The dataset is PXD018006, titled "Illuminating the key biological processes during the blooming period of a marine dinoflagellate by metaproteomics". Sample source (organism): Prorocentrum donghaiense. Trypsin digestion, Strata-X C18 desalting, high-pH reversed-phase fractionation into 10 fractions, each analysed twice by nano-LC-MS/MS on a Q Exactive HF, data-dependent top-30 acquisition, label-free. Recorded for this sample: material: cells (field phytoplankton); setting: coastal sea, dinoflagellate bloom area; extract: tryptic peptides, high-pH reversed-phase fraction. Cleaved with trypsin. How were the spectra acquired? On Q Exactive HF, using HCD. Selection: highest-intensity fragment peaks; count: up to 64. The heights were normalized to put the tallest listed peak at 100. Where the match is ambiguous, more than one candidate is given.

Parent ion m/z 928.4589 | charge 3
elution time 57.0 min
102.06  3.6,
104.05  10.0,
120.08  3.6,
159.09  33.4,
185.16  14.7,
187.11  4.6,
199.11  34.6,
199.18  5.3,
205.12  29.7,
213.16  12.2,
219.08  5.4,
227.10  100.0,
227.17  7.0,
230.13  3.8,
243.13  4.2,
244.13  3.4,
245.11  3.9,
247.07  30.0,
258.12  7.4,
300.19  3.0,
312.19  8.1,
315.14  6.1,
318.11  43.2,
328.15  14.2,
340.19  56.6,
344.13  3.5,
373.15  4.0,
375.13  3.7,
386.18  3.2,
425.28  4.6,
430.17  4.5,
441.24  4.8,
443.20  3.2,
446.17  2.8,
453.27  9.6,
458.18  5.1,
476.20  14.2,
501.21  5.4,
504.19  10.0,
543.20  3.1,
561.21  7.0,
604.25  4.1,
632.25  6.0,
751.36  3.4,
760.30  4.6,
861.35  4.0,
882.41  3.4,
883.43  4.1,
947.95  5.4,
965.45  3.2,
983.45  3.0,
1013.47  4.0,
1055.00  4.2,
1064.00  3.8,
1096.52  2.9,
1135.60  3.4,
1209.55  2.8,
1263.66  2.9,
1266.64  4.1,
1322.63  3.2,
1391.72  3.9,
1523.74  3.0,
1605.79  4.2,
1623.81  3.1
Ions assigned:
102.06 immonium E
104.05 immonium M
159.09 immonium W
187.11 y2-H2O
205.12 y2
219.08 a2
247.07 b2
300.19 y3-H2O
315.14 int. AWG
318.11 b3
328.15 int. TPE
340.19 int. PEL
373.15 int. DAW
386.18 int. AWGA
430.17 int. DAWG
441.24 int. TPEL
443.20 int. WGAQ
453.27 int. PELL
476.20 a4
504.19 b4
543.20 b5-H2O
561.21 b5
604.25 a6
632.25 b6
760.30 b7
861.35 b8
883.43 b16^2
947.95 b17^2
1013.47 b18^2
1055.00 b19-H2O^2
1064.00 b19^2
1523.74 b14
Proposed peptide: MDAWGAQTGLLLEHLEEMTPELLVS (firm)
Modifications: none; Formula: C123H195N29O40S2; Share of listed intensity explained: 56%; Backbone bonds with an ion: 13 of 24; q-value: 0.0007; Protein match: PCI domain-containing protein (PCOR1329_LOCUS26558, A0ABN9S512)